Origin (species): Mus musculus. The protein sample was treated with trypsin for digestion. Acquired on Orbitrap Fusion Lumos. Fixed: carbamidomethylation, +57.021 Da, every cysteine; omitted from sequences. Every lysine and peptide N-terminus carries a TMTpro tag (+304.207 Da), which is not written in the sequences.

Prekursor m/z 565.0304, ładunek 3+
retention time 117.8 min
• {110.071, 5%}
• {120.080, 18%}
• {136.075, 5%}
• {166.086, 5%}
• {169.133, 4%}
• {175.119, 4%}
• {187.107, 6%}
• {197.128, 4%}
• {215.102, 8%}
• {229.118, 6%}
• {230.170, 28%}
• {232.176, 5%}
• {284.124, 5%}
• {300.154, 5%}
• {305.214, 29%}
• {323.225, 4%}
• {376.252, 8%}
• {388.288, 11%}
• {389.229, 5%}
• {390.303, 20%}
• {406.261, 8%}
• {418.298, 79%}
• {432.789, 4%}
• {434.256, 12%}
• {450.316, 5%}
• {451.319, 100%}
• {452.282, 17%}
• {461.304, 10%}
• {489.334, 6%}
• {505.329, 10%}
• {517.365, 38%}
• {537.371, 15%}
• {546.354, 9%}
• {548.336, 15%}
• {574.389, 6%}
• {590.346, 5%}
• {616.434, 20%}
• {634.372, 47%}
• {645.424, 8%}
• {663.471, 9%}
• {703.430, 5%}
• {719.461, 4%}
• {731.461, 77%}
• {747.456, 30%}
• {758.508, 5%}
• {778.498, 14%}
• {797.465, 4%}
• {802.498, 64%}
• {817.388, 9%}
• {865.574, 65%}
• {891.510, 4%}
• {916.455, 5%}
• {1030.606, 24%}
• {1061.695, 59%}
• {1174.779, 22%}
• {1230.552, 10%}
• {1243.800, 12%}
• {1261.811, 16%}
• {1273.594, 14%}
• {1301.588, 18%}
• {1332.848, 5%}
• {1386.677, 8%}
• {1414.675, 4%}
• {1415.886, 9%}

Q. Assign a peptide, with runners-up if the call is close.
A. IVVDAIDVLK
Certainty: confident, 99%

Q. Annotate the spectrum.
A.
m/z 187.107: internal VD-CO
m/z 215.102: internal VD
m/z 229.118: internal ID
m/z 300.154: internal DAI
m/z 305.214: cleaved tag
m/z 390.303: a1
m/z 418.298: b1
m/z 451.319: y1
m/z 517.365: b2
m/z 616.434: b3
m/z 663.471: y3
m/z 731.461: b4
m/z 778.498: y4
m/z 802.498: b5
m/z 1030.606: b7

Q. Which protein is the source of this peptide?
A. DNA-dependent protein kinase catalytic subunit (Prkdc, P97313), residues 1840 to 1849.

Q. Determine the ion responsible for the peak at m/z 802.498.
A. m/z 802.498 = b5; the first 5 residues (IVVDA), charge 1+.

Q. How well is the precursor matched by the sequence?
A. +0.7 ppm, based on a calculated m/z of 565.0300.